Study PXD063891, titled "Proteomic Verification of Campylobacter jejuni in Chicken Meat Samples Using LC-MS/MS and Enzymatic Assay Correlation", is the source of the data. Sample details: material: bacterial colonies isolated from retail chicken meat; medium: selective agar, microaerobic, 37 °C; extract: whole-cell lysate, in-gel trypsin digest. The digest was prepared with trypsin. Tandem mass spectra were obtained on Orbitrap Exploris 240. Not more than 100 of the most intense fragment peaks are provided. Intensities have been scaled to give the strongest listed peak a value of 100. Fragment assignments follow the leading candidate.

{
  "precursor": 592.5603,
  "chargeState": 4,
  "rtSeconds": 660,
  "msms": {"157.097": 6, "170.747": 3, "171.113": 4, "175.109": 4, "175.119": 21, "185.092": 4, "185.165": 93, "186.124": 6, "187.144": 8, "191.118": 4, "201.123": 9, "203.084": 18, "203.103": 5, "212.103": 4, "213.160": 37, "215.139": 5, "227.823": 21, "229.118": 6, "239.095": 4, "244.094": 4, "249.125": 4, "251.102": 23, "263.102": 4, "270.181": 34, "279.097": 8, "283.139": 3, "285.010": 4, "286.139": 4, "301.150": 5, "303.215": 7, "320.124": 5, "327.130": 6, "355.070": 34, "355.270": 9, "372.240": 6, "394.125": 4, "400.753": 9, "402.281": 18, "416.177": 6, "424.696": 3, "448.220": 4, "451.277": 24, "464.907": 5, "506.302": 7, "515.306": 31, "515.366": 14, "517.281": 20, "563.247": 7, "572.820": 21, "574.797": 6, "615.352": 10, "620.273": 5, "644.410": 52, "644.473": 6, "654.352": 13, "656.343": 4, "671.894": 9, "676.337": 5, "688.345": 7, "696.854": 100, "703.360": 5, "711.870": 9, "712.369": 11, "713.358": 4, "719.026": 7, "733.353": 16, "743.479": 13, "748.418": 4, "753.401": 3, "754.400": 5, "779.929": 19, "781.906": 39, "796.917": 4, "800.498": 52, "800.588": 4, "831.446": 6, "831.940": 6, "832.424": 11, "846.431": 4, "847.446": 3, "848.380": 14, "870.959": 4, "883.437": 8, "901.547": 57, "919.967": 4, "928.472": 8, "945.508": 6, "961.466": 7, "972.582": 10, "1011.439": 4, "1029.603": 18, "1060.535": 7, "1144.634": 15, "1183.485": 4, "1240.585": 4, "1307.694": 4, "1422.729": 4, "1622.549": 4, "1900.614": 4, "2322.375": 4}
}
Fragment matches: 175.119 = y1 +R, 303.215 = y2 +K, 402.281 = y3 +V, 515.366 = y4 +I, 644.410 = y5 +E, 743.479 = y6 +V, 372.240 = y6^2+, 800.498 = y7 +G, 400.753 = y7^2+, 901.547 = y8 +T, 451.277 = y8^2+, 972.582 = y9 +A, 1029.603 = y10 +G, 515.306 = y10^2+, 1144.634 = y11 +D, 572.820 = y11^2+, 1307.694 = y12 +Y, 654.352 = y12^2+, 1422.729 = y13 +D, 711.870 = y13^2+, 796.917 = y15^2+ +GL, 719.026 = y20^3+, 213.160 = b2 +VL, 832.424 = b8, 945.508 = b9 +L, 1060.535 = b10 +D, 506.302 = y10-H2O^2+, 928.472 = b9-NH3, 185.165 = a2, 157.097 = int. GV, 171.113 = int. GL, 186.124 = int. GK, 201.123 = int. LD-CO, 229.118 = int. LD, 244.094 = int. DGA, 251.102 = int. DY-CO, 263.102 = int. DF, 279.097 = int. DY, 286.139 = int. LDG, 301.150 = int. DGK, 320.124 = int. DFG, 394.125 = int. DYD, 416.177 = int. DGKD, 448.220 = int. GKDF, 712.369 = y13^2+ iso1
Candidates, best first:
  VLDGKDFGLDYDGATGVEIVKR, probability 0.99
Modified residues: none | Precursor error: +0.1 ppm | Stretches of unproven order: V1-L2, D3-F7